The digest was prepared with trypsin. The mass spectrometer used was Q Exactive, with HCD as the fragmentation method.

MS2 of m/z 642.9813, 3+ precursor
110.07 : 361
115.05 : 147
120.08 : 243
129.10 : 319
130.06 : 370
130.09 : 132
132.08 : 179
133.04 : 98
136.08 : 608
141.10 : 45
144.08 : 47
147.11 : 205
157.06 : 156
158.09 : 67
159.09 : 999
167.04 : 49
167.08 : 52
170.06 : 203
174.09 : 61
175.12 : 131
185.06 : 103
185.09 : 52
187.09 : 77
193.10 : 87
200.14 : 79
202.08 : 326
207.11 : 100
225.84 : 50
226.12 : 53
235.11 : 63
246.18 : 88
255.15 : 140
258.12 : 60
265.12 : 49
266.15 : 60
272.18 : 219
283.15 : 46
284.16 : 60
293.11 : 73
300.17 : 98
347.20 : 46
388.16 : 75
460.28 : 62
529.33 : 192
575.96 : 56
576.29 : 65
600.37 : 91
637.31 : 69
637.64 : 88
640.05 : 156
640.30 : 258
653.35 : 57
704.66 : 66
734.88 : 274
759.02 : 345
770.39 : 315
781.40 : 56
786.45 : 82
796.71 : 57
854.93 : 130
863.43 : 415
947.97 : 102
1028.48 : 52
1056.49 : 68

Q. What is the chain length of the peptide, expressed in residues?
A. Residues: 16.

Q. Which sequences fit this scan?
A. SNWAYEFDKWAPSVVK
ID confidence: 0.99

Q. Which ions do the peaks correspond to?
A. 159.09 imm(W), 136.08 imm(Y), 863.43 y14(2+), 202.08 b2, 129.10 y1-H2O, 770.39 y13(2+), 734.88 y12(2+), 120.08 imm(F), 147.11 y1, 529.33 y5, 130.09 y1-NH3, 854.93 y14-NH3(2+), 185.06 b2-NH3, 207.11 internal AY-CO, 600.37 y6, 246.18 y2, 637.64 prec-NH3(3+) iso1, 786.45 y7, 388.16 b3, 293.11 internal YE, 637.31 prec-NH3(3+), 576.29 y14(3+) iso1, 235.11 internal AY, 174.09 a2, 266.15 internal PSV-H2O, 284.16 internal PSV, 258.12 internal WA, 653.35 y11(2+), 575.96 y14(3+), 265.12 internal YE-CO